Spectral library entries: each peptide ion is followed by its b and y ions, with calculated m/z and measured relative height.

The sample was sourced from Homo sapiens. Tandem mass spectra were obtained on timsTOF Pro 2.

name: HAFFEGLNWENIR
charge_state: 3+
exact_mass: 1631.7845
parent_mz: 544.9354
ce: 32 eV
356.172[63] (b3)
402.246[40] (y3)
503.240[25] (b4)
531.289[39] (y4)
632.283[52] (b5)
689.304[100] (b6)
717.368[61] (y5)
802.388[39] (b7)
831.411[4] (y6)
916.431[23] (b8)
1001.516[41] (y8)

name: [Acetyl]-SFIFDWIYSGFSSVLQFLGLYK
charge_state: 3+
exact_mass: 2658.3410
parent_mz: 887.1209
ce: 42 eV
390.202[72] (b3)
480.282[70] (y4)
740.434[100] (y6)
981.577[22] (y8)
1080.645[52] (y9)
1254.709[75] (y11)

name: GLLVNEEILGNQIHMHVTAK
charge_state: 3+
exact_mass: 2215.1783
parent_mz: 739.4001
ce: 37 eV
284.197[67] (b3)
319.198[11] (y3)
383.265[17] (b4)
418.266[25] (y4)
497.308[14] (b5)
555.325[15] (y5)
589.809[18] (y10++)
618.319[36] (y11++)
626.351[19] (b6)
674.861[18] (y12++)
686.365[6] (y6)
731.403[25] (y13++)
755.393[2] (b7)
795.925[29] (y14++)
823.424[40] (y7)
831.438[18] (b15++)
860.446[50] (y15++)
868.477[10] (b8)
899.967[18] (b16++)
917.467[100] (y16++)
936.508[11] (y8)
967.002[87] (y17++)
981.562[10] (b9)
1023.544[18] (y18++)
1064.567[2] (y9)
1178.610[13] (y10)
1235.631[16] (y11)
1348.715[9] (y12)

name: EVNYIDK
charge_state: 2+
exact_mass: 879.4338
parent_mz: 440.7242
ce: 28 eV
343.161[84] (b3)
375.224[43] (y3)
506.225[69] (b4)
538.287[37] (y4)
652.330[100] (y5)
751.398[29] (y6)

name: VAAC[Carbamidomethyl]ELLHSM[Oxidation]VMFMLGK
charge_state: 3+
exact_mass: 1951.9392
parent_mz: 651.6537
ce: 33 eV
486.739[100] (y8++)
595.327[64] (y5)
856.406[91] (y14++)
875.413[9] (b15++)
891.924[60] (y15++)
927.443[71] (y16++)
972.472[68] (y8)
1059.504[61] (y9)
1196.562[80] (y10)